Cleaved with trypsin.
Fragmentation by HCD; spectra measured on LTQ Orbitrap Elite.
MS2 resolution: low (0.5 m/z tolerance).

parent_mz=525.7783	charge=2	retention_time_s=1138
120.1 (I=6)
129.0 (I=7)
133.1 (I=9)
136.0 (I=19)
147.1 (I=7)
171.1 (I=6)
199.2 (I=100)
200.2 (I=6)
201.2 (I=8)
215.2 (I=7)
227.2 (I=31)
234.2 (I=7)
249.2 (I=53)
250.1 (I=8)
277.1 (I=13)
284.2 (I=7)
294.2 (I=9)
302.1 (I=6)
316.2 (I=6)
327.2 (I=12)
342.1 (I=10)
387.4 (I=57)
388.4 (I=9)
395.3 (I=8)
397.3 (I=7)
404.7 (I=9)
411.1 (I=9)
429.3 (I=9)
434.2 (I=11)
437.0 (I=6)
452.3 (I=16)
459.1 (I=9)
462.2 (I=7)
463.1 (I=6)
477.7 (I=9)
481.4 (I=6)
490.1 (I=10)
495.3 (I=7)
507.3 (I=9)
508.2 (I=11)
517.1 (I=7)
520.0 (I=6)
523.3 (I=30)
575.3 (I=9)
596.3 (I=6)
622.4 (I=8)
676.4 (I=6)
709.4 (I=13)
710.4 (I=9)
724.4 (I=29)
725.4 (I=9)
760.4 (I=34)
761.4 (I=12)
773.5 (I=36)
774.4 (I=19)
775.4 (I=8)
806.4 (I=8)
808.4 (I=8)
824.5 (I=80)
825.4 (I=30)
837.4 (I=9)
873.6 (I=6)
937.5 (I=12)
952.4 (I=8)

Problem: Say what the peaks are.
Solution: 199.2: a2, 824.5: y8, 227.2: b2, 523.3: y5, 825.4: y8 isotope, 452.3: y4, 709.4: y7, 277.1: y2-NH3, 937.5: y9, 434.2: y4-H2O, 342.1: b3, 429.3: b4, 294.2: y2, 806.4: y8-H2O, 395.3: y3, 622.4: y6, 147.1: y1

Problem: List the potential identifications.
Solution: IIDSVAGTM(+15.99)K
P(correct): 99%
Lower-ranked matches: -

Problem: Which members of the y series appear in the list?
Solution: y1, y2, y3, y4, y5, y6, y7, y8 and y9.

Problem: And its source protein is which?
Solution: cellulase (Ccel_1655, B8I2L3, Ruminiclostridium cellulolyticum), residues 259 to 268.

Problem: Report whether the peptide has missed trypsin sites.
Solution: No.